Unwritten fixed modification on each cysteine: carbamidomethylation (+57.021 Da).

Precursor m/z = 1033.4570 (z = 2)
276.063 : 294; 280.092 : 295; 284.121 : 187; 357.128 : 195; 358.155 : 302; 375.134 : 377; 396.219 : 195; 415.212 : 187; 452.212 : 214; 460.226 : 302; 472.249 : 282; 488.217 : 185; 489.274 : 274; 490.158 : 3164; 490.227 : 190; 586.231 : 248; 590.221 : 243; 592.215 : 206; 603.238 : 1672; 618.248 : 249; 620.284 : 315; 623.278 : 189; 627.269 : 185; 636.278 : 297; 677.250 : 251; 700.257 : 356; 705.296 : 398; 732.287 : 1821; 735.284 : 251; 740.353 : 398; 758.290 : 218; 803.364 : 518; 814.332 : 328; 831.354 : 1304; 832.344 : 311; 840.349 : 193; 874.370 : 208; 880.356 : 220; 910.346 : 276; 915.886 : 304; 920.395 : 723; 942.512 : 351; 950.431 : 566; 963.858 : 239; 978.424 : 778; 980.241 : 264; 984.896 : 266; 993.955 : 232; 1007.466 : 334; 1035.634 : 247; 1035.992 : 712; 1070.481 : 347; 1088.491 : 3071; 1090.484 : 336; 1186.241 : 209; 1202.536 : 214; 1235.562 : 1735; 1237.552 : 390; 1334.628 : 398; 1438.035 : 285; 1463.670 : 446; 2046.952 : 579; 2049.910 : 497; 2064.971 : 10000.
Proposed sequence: DCVDIEVFPAGENTEDQK (99%)
Modified residues: only the fixed ones | Theoretical neutral mass: 2064.8946 Da | Error: +2.3 ppm | Explained intensity: 45% | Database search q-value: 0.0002 | Protein's organism: Homo sapiens | Neutral mass: 2064.899 Da | Residues whose order the peaks leave open: D1-C2, P9-A10, G11-N13, T14-K18
Fragment annotation: 620.284 is y5, 920.395 is y8 +GEN, 1088.491 is y10 +PA, 1235.562 is y11 +F, 1334.628 is y12 +V, 1463.670 is y13 +E, 276.063 is b2 +DC, 375.134 is b3 +V, 490.158 is b4 +D, 603.238 is b5 +I, 732.287 is b6 +E, 831.354 is b7 +V, 978.424 is b8 +F, 1070.481 is y10-18, 357.128 is b3-18, 803.364 is a7, 950.431 is a8, 488.217 is CVDI internal, 489.274 is IEVF internal

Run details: This sample is of Homo sapiens origin. Proteins were digested with trypsin. The instrument used was timsTOF Pro. Note that fragments of known charge are reported as if singly charged.